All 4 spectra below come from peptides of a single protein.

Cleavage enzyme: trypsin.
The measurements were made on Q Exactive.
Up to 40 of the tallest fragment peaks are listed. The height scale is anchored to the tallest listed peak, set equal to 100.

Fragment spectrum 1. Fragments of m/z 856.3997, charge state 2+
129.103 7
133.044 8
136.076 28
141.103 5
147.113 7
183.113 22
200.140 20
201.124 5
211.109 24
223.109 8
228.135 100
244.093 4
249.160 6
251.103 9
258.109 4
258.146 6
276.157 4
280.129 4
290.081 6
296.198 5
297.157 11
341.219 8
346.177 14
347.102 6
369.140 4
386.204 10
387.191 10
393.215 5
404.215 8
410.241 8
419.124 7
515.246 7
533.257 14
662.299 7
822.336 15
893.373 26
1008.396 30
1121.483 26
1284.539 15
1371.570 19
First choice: LNLSYIDAC[Carbamidomethyl]EEQEK
Confidence in the match: 99%
Competing matches: none found
Peak annotations:
147.113: y1
276.157: y2
404.215: y3
533.257: y4
662.299: y5
822.336: y6
893.373: y7
1008.396: y8
1121.483: y9
1284.539: y10
1371.570: y11
228.135: b2
341.219: b3
129.103: y1-18
258.146: y2-18
386.204: y3-18
387.191: y3-17
515.246: y4-18
211.109: b2-17
410.241: b4-18
200.140: a2
183.113: internal LS-18
201.124: internal LS
223.109: internal SY-28
251.103: internal SY
258.109: internal EQ
290.081: internal C[Carbamidomethyl]E
347.102: internal DAC[Carbamidomethyl]
419.124: internal C[Carbamidomethyl]EE
133.044: imm. C(cam)
136.076: imm. Y

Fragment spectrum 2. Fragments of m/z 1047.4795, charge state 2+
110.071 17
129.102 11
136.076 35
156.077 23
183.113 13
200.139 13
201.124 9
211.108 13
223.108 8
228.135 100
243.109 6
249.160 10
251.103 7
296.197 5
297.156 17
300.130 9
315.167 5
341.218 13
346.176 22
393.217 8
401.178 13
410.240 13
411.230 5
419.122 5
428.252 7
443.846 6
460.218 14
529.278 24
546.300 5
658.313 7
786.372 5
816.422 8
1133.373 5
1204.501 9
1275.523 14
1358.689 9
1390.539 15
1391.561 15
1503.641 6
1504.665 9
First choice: LNLSYIDAC[Carbamidomethyl]EEQEKTGSH
Confidence in the match: 99%
Competing matches: none found
Peak annotations:
156.077: y1
243.109: y2
300.130: y3
401.178: y4
529.278: y5
658.313: y6
786.372: y7
1204.501: y10
1275.523: y11
1390.539: y12
1503.641: y13
228.135: b2
341.218: b3
428.252: b4
211.108: b2-17
410.240: b4-18
411.230: b4-17
200.139: a2
183.113: internal LS-18
201.124: internal LS
223.108: internal SY-28
251.103: internal SY
297.156: internal NLS-18
315.167: internal NLS
419.122: internal C[Carbamidomethyl]EE
110.071: imm. H
136.076: imm. Y

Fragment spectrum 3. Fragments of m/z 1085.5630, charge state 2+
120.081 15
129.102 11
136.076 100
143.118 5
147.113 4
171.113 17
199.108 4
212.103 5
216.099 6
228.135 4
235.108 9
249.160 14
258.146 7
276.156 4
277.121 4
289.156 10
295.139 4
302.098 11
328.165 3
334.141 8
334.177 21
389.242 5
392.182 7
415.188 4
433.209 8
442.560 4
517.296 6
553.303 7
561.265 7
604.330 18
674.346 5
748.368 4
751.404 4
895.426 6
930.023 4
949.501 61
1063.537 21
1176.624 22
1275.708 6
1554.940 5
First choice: VAYLDGEFVINPTFSQIEK
Confidence in the match: 99%
Competing matches: none found
Peak annotations:
147.113: y1
276.156: y2
389.242: y3
517.296: y4
604.330: y5
751.404: y6
949.501: y8
1063.537: y9
1176.624: y10
1275.708: y11
171.113: b2
334.177: b3
895.426: b8
129.102: y1-18
258.146: y2-18
143.118: a2
199.108: internal PT
212.103: internal NP
216.099: internal SQ
228.135: internal IN
235.108: internal AY
277.121: internal EF
302.098: internal DGE
334.141: internal GEF
392.182: internal YLD
433.209: internal GEFV
561.265: internal PTFSQ
120.081: imm. F
136.076: imm. Y

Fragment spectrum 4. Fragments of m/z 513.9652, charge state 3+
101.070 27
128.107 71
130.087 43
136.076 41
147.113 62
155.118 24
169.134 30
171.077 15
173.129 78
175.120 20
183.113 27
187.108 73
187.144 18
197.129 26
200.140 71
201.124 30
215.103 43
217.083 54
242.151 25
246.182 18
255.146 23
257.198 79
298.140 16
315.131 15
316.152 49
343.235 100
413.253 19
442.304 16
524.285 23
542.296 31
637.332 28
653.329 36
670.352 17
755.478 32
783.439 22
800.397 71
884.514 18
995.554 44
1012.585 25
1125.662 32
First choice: VTDVLQEGQKVPVK
Confidence in the match: 99%
Competing matches: none found
Peak annotations:
147.113: y1
246.182: y2
343.235: y3
442.304: y4
755.478: y7
884.514: y8
1012.585: y9
1125.662: y10
201.124: b2
316.152: b3
130.087: y1-17
995.554: y9-17
183.113: b2-18
298.140: b3-18
173.129: a2
315.131: internal QEG
413.253: internal GQKV
101.070: imm. Q

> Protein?
Polyribonucleotide nucleotidyltransferase (pnp, A0AA87NT67, Treponema medium).

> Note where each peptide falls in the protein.
VAYLDGEFVINPTFSQIEK (152-170), VTDVLQEGQKVPVK (660-673), LNLSYIDACEEQEK (683-696), LNLSYIDACEEQEKTGSH (683-700).

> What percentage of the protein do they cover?
7% of the protein: 51 of 700 residues.